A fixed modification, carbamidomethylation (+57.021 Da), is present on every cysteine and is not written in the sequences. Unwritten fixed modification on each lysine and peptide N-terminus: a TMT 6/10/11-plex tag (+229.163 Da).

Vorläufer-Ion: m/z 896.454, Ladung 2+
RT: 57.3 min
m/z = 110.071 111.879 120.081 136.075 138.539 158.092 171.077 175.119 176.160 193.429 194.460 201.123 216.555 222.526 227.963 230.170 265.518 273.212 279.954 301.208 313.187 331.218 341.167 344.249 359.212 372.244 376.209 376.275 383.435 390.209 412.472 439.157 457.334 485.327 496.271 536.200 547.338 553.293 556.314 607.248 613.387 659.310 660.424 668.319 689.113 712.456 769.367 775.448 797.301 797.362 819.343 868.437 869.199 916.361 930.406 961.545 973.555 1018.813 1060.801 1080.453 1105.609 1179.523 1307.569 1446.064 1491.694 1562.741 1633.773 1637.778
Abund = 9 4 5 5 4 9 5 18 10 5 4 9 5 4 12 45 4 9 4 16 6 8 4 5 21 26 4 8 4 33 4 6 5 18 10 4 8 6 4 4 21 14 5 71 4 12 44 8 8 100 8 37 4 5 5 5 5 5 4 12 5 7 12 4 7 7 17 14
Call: AAIQVFNCPGDSGAR (prob. 0.99)
Molecular formula: C73[13C]4H123N22[15N]O24S
Monoisotopic mass: 1790.8937 Da
Explained intensity: 35%
Bond coverage: 9 of 14
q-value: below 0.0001
Protein: ER membrane protein complex subunit 8/9 homolog (EMC8-9, Q9W1Y1)
Species: Drosophila melanogaster
Neutral mass: 1790.893 Da
Order not shown by the fragments: F6-N7, P9-D11, S12-A14
Fragment ions: 120.081 [immonium F]; 158.092 [y1-17]; 175.119 [y1]; 230.170 [cleaved tag]; 273.212 [a1]; 301.208 [b1]; 313.187 [AIQ internal]; 344.249 [a2]; 372.244 [b2]; 390.209 [y4]; 457.334 [a3]; 485.327 [b3]; 613.387 [b4]; 659.310 [y7]; 712.456 [b5]; 819.343 [y8]; 916.361 [y9-17]; 1080.453 [y10]; 1179.523 [y11]; 1307.569 [y12]; 1491.694 [y14]

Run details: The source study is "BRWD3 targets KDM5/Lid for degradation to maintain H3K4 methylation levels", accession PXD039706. Source organism: Drosophila melanogaster. Sample details: material: embryos; time: 18-24 h after egg laying; extract: anti-HA immunoprecipitation; mixed conditions: BRWD3-HA IP and Oregon-R control IP, 3 replicates each. The peptides result from digestion with trypsin. The instrument was Orbitrap Fusion, and the fragmentation method was HCD.